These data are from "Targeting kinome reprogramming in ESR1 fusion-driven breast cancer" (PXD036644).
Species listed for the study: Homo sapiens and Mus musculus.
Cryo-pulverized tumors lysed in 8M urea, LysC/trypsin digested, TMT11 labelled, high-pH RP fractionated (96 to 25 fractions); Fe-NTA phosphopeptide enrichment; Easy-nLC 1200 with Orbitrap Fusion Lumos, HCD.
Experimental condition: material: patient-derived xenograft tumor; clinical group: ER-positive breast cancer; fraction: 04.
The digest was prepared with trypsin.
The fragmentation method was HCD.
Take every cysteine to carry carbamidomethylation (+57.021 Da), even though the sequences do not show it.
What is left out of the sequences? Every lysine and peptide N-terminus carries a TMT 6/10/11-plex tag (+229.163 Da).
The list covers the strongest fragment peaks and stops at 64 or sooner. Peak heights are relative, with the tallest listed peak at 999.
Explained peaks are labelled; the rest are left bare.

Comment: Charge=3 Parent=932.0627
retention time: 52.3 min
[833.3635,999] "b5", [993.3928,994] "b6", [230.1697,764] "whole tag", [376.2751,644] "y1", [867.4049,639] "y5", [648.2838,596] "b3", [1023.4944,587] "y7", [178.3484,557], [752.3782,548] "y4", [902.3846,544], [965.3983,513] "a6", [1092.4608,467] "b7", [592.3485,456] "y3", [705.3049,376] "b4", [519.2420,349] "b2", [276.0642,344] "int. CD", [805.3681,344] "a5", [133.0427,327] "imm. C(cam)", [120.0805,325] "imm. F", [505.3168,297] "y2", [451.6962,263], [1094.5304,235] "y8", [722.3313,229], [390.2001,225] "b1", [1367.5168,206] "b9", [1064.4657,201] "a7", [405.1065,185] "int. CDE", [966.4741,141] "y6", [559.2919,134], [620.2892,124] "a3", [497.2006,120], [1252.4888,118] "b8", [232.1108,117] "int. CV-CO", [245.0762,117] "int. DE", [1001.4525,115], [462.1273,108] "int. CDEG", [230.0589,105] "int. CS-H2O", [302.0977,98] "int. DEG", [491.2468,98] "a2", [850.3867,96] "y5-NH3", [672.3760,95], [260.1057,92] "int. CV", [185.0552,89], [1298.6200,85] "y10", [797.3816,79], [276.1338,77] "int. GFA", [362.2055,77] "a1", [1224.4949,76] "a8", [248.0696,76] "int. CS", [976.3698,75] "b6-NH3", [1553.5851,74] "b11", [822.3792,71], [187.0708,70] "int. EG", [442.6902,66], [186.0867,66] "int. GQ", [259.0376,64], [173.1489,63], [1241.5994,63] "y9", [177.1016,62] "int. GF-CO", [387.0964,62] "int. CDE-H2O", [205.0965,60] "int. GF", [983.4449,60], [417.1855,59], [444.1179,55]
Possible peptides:
1. CEEGQCVCDEGFAGVDCSEK	very strong, 99%
Calculated mass: 2793.1756 Da; Mass error: -3.3 ppm; Explained intensity: 83%; Source protein: Tenascin (TNC, P24821); Residues: 356-375; Organism: Homo sapiens; Order not shown by the fragments: none